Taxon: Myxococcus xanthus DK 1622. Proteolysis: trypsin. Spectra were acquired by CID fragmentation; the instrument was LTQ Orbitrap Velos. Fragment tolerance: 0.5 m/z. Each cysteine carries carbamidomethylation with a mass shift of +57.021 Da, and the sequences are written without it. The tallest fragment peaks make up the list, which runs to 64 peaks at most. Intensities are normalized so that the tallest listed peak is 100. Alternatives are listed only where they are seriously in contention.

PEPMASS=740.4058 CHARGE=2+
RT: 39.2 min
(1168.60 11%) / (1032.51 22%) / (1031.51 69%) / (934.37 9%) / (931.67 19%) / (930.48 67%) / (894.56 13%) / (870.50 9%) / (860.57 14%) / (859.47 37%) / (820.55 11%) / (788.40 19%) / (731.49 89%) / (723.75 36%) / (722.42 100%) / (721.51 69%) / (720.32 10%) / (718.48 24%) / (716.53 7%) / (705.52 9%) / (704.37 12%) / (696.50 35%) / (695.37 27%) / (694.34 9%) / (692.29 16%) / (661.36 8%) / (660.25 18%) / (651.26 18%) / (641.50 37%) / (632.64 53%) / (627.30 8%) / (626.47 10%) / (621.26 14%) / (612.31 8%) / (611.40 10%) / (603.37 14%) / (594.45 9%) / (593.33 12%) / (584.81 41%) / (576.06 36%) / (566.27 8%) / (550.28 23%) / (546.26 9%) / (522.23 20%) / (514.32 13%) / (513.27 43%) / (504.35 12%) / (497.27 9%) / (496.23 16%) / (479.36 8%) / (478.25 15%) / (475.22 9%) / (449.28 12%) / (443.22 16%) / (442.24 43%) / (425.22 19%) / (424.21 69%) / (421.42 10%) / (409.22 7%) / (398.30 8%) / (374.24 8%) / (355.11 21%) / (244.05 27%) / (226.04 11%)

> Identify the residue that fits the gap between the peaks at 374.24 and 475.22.
The peaks are 100.98 apart, matching threonine (T) with residue mass 101.05.

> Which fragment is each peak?
| m/z | ion |
|---|---|
| 374.24 | y3+ |
| 449.28 | b4+ |
| 475.22 | y4+ |
| 546.26 | y5+ |
| 550.28 | b5+ |
| 584.81 | y11++ |
| 593.33 | a6+ |
| 603.37 | b6-H2O+ |
| 621.26 | b6+ |
| 641.50 | y12++ |
| 660.25 | y6+ |
| 661.36 | y6+ iso1 |
| 692.29 | b7+ |
| 731.49 | precursor-H2O++ |
| 788.40 | y7+ |
| 820.55 | b8+ |
| 859.47 | y8+ |
| 860.57 | y8+ iso1 |
| 930.48 | y9+ |
| 931.67 | y9+ iso1 |
| 934.37 | b9+ |
| 1031.51 | y10+ |
| 1032.51 | y10+ iso1 |
| 1168.60 | y11+ |

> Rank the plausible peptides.
VVLHTAAQNATAQR [0.99]

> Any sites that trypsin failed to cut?
No, none.